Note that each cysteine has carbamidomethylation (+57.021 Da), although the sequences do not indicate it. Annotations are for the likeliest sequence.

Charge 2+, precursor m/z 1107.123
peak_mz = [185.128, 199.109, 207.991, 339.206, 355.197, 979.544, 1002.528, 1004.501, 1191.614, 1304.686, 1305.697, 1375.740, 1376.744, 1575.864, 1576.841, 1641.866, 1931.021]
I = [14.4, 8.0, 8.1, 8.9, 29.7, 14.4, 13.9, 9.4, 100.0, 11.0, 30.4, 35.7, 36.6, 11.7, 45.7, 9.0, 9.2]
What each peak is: [(1191.614, "y11"), (1376.744, "y13 isotope"), (1375.740, "y13"), (355.197, "VPTG internal"), (979.544, "y9"), (185.128, "b2"), (1575.864, "y15"), (1304.686, "y12"), (199.109, "PT internal")]
Best hit: ALVPTGVSIALPDGYAAFVVPR
P(correct): 90%
Mods: none; Chemical formula: C104H165N25O28; Theoretical neutral mass: 2212.2256 Da; Explained intensity: 66%; Backbone bonds with an ion: 6 of 21; Order not fixed by the main ion series: A1-L2, V3-V7, S8-I9, P12-D13, G14-R22

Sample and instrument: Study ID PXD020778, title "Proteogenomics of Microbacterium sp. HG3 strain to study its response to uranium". Derived from Microbacterium sp. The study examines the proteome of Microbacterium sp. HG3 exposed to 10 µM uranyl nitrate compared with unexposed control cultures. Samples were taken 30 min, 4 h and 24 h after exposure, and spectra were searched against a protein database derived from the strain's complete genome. Conditions of this sample: strain: HG3. Proteolysis: trypsin. MS instrument: Q Exactive HF.